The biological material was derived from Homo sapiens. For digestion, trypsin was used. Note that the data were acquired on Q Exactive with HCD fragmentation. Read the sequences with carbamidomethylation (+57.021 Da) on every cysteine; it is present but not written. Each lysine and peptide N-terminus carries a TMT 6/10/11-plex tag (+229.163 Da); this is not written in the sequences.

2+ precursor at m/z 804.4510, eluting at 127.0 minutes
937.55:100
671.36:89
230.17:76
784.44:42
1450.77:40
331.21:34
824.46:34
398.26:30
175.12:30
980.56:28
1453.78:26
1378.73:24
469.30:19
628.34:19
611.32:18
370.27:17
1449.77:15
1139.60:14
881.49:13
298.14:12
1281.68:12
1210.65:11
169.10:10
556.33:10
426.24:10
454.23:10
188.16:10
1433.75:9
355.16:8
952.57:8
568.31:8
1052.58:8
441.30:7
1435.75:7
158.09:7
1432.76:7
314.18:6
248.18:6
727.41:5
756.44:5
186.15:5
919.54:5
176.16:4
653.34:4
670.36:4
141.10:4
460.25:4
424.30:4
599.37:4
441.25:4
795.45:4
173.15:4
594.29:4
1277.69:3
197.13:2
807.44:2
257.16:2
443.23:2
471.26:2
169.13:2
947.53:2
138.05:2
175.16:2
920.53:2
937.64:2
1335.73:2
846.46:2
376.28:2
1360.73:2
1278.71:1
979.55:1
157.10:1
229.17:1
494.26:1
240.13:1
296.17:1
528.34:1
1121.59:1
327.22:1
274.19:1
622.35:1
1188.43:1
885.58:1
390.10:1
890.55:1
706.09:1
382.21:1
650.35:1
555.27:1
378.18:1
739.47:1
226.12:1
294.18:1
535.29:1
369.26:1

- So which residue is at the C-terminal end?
  Arginine (R).

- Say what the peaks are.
  175.12 → y_1 +R
274.19 → y_2 +V
331.21 → y_3 +G
460.25 → y_4 +E
628.34 → y_6 +PA
727.41 → y_7 +V
824.46 → y_8 +P
937.55 → y_9 +L
1052.58 → y_10 +D
1139.60 → y_11 +S
1210.65 → y_12 +A
1281.68 → y_13 +A
327.22 → b_1 +P
398.26 → b_2 +A
469.30 → b_3 +A
556.33 → b_4 +S
671.36 → b_5 +D
784.44 → b_6 +L
881.49 → b_7 +P
980.56 → b_8 +V
1277.69 → b_11 +PAE
158.09 → y_1-NH3
257.16 → y_2-NH3
314.18 → y_3-NH3
443.23 → y_4-NH3
611.32 → y_6-NH3
807.44 → y_8-NH3
919.54 → y_9-H2O
920.53 → y_9-NH3
1121.59 → y_11-H2O
653.34 → b_5-H2O
370.27 → a_2
441.30 → a_3
528.34 → a_4
756.44 → a_6
952.57 → a_8
795.45 → precursor-H2O²⁺
141.10 → internal PA-CO
157.10 → internal GV
169.10 → internal PA
169.13 → internal PV-CO
197.13 → internal PV
294.18 → internal PVP
298.14 → internal PAE
355.16 → internal PAEG
454.23 → internal PAEGV
494.26 → internal PVPAE
230.17 → cleaved tag

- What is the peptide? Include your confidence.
  PAASDLPVPAEGVR, probability 0.99

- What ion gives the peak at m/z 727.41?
  mz=727.41; ion=y_7; description=the last 7 residues (VPAEGVR), charge 1+